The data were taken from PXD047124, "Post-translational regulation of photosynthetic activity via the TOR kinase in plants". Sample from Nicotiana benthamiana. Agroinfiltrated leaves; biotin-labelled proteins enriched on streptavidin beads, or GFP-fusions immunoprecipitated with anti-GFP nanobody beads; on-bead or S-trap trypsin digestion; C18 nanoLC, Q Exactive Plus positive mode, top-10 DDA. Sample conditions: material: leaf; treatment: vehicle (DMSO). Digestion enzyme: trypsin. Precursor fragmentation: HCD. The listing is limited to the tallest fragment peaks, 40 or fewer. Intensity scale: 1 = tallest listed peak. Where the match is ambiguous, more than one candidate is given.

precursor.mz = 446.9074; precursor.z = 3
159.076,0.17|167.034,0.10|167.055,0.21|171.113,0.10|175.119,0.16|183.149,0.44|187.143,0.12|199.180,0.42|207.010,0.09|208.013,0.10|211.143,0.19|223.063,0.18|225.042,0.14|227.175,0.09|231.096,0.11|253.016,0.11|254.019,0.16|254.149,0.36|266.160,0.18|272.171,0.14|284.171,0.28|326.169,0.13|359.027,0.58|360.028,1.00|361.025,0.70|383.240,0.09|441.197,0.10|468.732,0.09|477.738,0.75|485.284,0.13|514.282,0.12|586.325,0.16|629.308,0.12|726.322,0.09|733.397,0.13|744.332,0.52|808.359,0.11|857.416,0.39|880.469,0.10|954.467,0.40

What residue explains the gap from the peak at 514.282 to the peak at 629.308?
A gap of 115.026 fits aspartate (D), residue mass 115.027.

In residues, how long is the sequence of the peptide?
12 amino acid residues.

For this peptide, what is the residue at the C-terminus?
Lysine, i.e. K.

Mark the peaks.
- y(2), 284.171
- y(3), 383.240
- y(4), 514.282
- y(5), 629.308
- y(6), 744.332
- y(7), 857.416
- y(8), 954.467
- y(8) 2+, 477.738
- b(2), 159.076
- y(2)-H2O, 266.160
- y(6)-H2O, 726.322
- y(8)-H2O 2+, 468.732
- b(3)-H2O, 254.149
- internal-PLD, 326.169
- internal-PLDD, 441.197

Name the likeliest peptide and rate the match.
GTIIPLDDMVHK (prob. 0.99)

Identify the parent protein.
Benzyl alcohol O-benzoyltransferase (HSR201, Q8GT20, Nicotiana tabacum), residues 226 to 237; it is shared, with other genes numbering 1.

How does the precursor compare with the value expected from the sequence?
Error in ppm: -0.7 (calculated m/z 446.9077).